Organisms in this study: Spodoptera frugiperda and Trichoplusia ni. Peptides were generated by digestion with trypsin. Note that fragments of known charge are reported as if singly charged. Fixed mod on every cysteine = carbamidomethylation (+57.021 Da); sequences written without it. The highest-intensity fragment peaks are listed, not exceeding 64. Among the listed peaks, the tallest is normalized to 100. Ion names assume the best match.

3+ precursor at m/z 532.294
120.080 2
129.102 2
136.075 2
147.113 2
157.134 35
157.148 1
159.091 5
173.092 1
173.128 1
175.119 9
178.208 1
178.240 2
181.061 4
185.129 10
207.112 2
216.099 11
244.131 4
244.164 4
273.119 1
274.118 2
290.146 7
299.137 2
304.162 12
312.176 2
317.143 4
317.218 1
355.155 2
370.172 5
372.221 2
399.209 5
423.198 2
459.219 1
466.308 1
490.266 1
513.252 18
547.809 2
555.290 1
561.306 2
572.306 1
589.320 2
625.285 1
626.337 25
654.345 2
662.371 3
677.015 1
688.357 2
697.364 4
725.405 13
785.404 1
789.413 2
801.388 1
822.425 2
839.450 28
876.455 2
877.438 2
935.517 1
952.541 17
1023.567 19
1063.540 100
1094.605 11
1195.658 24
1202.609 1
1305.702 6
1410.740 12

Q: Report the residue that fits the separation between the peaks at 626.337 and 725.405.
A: That is a gap of 99.068, so it matches valine (V) (residue mass 99.068).

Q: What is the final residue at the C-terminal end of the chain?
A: It is arginine (R).

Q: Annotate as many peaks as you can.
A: 175.119: y1 | 312.176: y2 | 399.209: y3 | 513.252: y4 | 626.337: y5 | 725.405: y6 | 839.450: y7 | 952.541: y8 | 1023.567: y9 | 1094.605: y10 | 547.809: y10²⁺ | 1195.658: y11 | 662.371: y12²⁺ | 1410.740: y13 | 185.129: b2 | 572.306: b6 | 822.425: y7-NH3 | 935.517: y8-NH3 | 589.320: y11-H2O²⁺ | 1305.702: y12-H2O | 697.364: y13-NH3²⁺ | 157.134: a2 | 244.164: a3 | 173.092: internal TA | 216.099: internal SQ | 244.131: internal TAA | 299.137: internal SQT-H2O | 317.143: internal SQT

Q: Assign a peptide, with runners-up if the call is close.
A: AISQTAALNVINSHR
Match probability: 99%
Alternative assignments: nothing close

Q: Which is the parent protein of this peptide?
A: TBC1 domain family member 22B (LOC118274612, A0A9R0DCD0, Spodoptera frugiperda), residues 75 to 89; it is shared, with other genes numbering 2.

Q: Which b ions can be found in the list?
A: b2 and b6.

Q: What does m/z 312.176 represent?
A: At m/z 312.176 the ion is y2, which denotes the last 2 residues (HR), charge 1+.

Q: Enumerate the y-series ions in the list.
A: y1, y2, y3, y4, y5, y6, y7, y8, y9, y10, y11, y12 and y13.